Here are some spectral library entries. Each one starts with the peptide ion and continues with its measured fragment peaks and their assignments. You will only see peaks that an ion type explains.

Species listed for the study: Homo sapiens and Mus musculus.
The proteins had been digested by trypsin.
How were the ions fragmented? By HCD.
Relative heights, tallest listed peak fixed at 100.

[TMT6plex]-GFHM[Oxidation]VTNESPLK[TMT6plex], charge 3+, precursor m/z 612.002
110.071  18 Imm-H
216.097  7 int(TN)
230.170  59 tag ion
244.092  5 int(NE)
286.162  94 b_3^2
293.709  15 y_3^2
359.680  91 b_4^2
376.275  81 y_1
406.264  13 a_2
409.215  15 b_5^2
434.259  37 b_2
450.733  15 b_6-H2O^2
459.738  6 b_6^2
489.358  32 y_2
516.760  8 b_7^2
543.323  19 a_3
571.318  61 b_3
581.281  6 b_8^2
586.411  100 y_3
654.354  15 b_4-CH4SO
673.442  36 y_4
718.353  10 b_4
753.422  8 b_5-CH4SO
784.470  7 y_5-H2O
802.482  12 y_5
916.525  11 y_6
1017.572  10 y_7
Certainty: confident, 99%

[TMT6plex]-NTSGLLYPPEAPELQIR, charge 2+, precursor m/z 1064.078
175.118  11 y_1
227.102  6 int(PE)
230.170  54 tag ion
298.139  5 int(PEA)
316.218  11 a_1
324.155  6 int(PPE)
340.185  5 int(PEL)
344.213  48 b_1
395.193  10 int(PPEA)
417.266  7 a_2
445.261  13 b_2
468.245  6 int(PELQ)
504.299  4 a_3
529.345  18 y_4
532.293  11 b_3
589.314  39 b_4
621.288  6 int(PPEAPE)
674.403  31 a_5
702.397  70 b_5
738.410  5 y_6-NH3
755.438  14 y_6
787.484  10 a_6
815.481  80 b_6
826.475  32 y_7
950.546  14 a_7
955.520  4 y_8
978.544  49 b_7
1052.571  16 y_9
1132.597  16 y_10-NH3
1149.622  100 y_10
1312.683  27 y_11
1425.773  15 y_12
1595.875  9 y_14
1682.901  8 y_15
1783.948  8 y_16
Certainty: fairly confident, 90%

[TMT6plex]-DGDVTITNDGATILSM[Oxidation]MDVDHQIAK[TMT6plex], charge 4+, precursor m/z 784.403
110.071  7 Imm-H
187.143  16 int(TI-CO)
197.129  6 int(TI-H2O)
201.123  5 int(VT)
212.102  6 int(GAT-H2O)
215.138  17 int(TI)
216.098  6 int(TN)
230.076  12 int(ND)
230.114  7 int(GAT)
230.170  16 tag ion
287.099  7 int(NDG)
331.124  11 int(TND)
345.198  5 b_1
376.275  31 y_1
388.147  5 int(TNDG)
413.262  6 y_5^2
447.313  58 y_2
517.245  59 b_3
560.396  53 y_3
616.314  52 b_4
643.342  13 y_9^2
671.432  7 y_4-NH3
688.456  32 y_4
699.350  52 b_5-H2O
717.360  100 b_5
802.448  12 a_6
812.433  9 b_6-H2O
825.512  18 y_5
830.444  55 b_6
913.477  10 b_7-H2O
931.488  15 b_7
940.536  8 y_6
1039.608  14 y_7
1045.544  7 b_8
1160.564  9 b_9
1217.586  6 b_10
1371.656  5 b_12-H2O
Certainty: fairly confident, 85%
Next best: [TMT6plex]-DGDVTITNDGATILSMM[Oxidation]DVDHQIAK[TMT6plex] (doubtful, 5%)

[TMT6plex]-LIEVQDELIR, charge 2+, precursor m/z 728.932
175.118  68 y_1
227.174  5 int(LI)
230.169  100 tag ion
245.077  6 int(DE)
271.175  15 y_2-NH3
315.258  32 a_1
343.254  51 b_1
373.135  5 int(QDE)
401.287  22 y_3
456.338  30 b_2
530.329  64 y_4
585.381  52 b_3
645.356  8 y_5
684.448  26 b_4
812.512  10 b_5
872.485  25 y_7
927.534  52 b_6
983.518  6 y_8-H2O
1001.530  23 y_8
1056.577  41 b_7
1114.607  37 y_9
1169.650  13 b_8
Certainty: confident, 99%